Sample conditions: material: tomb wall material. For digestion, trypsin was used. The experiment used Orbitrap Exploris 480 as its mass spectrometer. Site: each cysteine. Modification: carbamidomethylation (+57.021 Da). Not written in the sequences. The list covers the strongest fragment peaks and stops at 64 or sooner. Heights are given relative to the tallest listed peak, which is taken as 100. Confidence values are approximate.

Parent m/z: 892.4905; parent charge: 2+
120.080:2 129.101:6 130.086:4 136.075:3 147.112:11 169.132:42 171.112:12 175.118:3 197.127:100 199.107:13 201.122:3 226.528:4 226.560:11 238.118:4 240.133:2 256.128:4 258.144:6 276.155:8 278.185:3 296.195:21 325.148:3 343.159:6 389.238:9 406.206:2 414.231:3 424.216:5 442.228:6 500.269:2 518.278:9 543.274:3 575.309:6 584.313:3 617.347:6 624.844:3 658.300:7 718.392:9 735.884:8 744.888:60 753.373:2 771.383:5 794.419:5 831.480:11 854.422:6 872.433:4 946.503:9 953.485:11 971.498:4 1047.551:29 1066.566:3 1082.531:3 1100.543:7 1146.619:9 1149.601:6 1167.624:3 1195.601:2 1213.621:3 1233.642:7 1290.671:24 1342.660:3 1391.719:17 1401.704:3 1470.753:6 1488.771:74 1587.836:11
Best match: none found